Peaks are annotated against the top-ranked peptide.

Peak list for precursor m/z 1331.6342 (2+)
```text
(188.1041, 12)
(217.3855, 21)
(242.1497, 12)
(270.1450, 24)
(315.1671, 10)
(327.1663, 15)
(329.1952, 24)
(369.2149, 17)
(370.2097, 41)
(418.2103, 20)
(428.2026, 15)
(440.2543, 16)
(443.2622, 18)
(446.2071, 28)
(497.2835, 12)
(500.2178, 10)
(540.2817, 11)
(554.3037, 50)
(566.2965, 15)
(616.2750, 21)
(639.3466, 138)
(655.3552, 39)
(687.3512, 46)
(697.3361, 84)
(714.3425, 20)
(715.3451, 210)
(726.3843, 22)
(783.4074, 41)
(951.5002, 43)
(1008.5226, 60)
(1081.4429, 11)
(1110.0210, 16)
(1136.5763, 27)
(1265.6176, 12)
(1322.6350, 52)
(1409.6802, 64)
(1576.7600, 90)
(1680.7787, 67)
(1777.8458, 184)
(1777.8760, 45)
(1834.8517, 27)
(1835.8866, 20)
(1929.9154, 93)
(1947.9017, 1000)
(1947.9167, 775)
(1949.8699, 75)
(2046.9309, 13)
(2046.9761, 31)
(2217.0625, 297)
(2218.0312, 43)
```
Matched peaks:
329.1952 → y3 +GPR
497.2835 → y5 +PA
554.3037 → y6 +G
655.3552 → y7 +T
726.3843 → y8 +A
783.4074 → y9 +G
951.5002 → y11 +PA
1008.5226 → y12 +G
1136.5763 → y13 +Q
1265.6176 → y14 +E
1322.6350 → y15 +G
1409.6802 → y16 +S
1680.7787 → y19 +P(ox)GT
1777.8458 → y20 +P
1834.8517 → y21 +G
1947.9167 → y22 +P(ox)
2046.9761 → y23 +V
2217.0625 → y25 +P(ox)G
315.1671 → b4
446.2071 → b5 +M
616.2750 → b7 +P(ox)G
715.3451 → b8 +V
1929.9154 → y22-H2O
428.2026 → b5-H2O
697.3361 → b8-H2O
418.2103 → a5
687.3512 → a8
270.1450 → P(ox)GV internal
327.1663 → GVP(ox)G internal
Proposed sequence: GLSGMP(ox)GVP(ox)GPP(ox)GTSGEQGPAGATGPAGPR, probability 0.70; alternatively none of these, probability 0.30
Neutral mass: 2661.254 Da

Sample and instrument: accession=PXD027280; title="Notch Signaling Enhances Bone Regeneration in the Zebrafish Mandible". The sample comes from Danio rerio. Sample details: material: regenerating mandible tissue. Proteolytic enzyme: trypsin. Instrument | Q Exactive HF. Charge deconvolution was applied to those fragments whose charge was readable.